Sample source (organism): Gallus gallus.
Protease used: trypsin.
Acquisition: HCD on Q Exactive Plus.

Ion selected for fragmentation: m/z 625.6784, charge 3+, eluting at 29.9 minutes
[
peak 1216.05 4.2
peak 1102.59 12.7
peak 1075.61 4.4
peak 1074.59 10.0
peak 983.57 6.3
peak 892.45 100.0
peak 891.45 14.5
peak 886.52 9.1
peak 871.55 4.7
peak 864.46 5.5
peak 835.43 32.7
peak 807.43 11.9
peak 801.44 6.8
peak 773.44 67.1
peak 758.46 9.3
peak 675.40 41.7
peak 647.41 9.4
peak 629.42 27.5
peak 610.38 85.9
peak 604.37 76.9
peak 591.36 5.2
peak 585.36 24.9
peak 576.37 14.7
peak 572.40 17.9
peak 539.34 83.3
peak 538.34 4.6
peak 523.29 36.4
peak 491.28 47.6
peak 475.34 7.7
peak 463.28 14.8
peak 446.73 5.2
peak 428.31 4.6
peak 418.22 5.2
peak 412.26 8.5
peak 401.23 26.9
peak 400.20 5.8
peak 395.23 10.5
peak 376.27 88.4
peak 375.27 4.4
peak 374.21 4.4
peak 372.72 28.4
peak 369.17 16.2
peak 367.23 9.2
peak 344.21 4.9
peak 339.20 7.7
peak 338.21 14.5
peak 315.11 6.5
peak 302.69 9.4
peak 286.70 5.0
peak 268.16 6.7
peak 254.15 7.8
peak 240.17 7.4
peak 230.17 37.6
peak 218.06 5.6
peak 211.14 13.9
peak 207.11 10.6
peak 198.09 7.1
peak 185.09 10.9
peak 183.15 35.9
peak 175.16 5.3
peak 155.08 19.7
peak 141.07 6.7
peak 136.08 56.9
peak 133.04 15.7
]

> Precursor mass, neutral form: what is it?
(m/z − 1.00728) × 3 = 1874.013 Da.

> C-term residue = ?
K = lysine.

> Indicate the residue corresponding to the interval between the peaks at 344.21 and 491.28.
The gap is 147.07, which matches phenylalanine (F), residue mass 147.07.

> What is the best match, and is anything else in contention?
- [+229.1629]-GGFLAC[+57.0215]GPLYAYK[+229.1629] - very strong

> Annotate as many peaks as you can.
892.45: b7, 376.27: y1, 610.38: y3, 539.34: y2, 604.37: b4, 773.44: y4, 136.08: Y immonium, 491.28: b3, 675.40: b5, 230.17: tag ion, 183.15: internal PL-CO, 835.43: b6, 155.08: internal GP, 133.04: C(cam) immonium, 463.28: a3, 576.37: a4, 211.14: internal PL, 1102.59: b9, 807.43: a6, 1074.59: a9, 647.41: a5, 886.52: y5, 268.16: internal GPL, 315.11: internal C[+57.0215]GP, 983.57: y6, 218.06: internal C[+57.0215]G, 864.46: a7, 344.21: b2